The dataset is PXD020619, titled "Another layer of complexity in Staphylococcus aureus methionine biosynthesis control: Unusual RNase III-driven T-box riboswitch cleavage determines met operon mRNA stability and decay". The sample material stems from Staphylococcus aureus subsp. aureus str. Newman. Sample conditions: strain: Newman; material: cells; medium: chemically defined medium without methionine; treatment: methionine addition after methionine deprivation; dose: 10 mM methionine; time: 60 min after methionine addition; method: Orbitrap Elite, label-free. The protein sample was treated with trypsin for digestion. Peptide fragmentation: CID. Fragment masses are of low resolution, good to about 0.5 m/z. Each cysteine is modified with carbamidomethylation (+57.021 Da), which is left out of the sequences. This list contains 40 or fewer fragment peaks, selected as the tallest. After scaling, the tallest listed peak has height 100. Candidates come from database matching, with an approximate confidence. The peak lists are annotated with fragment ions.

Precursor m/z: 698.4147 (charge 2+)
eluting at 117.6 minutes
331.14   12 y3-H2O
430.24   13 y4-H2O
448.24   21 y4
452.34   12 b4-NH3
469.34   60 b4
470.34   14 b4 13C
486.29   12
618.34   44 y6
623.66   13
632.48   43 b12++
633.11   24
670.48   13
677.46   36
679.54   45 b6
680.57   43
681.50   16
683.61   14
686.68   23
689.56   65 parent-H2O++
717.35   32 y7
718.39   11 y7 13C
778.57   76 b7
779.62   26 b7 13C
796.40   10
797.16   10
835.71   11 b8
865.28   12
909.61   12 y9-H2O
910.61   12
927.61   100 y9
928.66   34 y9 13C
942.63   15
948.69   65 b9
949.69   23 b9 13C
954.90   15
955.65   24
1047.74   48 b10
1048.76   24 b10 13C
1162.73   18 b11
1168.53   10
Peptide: KLNIPIVGIVDTN
Confidence in the match: firm, 99%
Cleavages seen: 8 of 12; Source protein: Small ribosomal subunit protein uS2 (rpsB, A6QGF6); Location: 178-190; Cleavage: one end was not made by the enzyme; Stretches of unproven order: K1-I4, P5-I6